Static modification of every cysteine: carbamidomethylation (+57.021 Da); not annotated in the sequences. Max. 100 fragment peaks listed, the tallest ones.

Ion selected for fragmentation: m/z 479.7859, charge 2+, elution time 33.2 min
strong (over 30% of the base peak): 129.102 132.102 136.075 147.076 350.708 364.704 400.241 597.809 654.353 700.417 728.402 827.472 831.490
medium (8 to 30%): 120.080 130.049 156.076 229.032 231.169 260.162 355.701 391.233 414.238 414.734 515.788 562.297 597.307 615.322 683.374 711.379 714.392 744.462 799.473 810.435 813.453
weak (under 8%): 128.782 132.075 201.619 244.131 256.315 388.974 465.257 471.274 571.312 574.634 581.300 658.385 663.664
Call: KDRAGSIVL
Match probability: 99%
Formula: C41H75N13O13
Monoisotopic mass: 957.5607 Da
Intensity explained: 33%
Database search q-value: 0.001
Precursor neutral mass: 957.557 Da
Stretches of unproven order: K1-D2, R3-A4, G5-S6
Peak assignments: y1 (132.102), y2 (231.169), b2 (244.131), b4 (471.274), b6 (615.322), b7 (728.402), b7²⁺ (364.704), b8 (827.472), b8²⁺ (414.238), y8-NH3 (813.453), b6-H2O (597.307), b7-NH3 (711.379), b7-H2O²⁺ (355.701), b8-NH3 (810.435), a8 (799.473)

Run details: organism=Homo sapiens. Recorded for this sample: material: frontal cortex; clinical group: Alzheimer's disease. For digestion, Lys-N was used. The fragmentation method was HCD, and the measurements were made on Orbitrap Eclipse.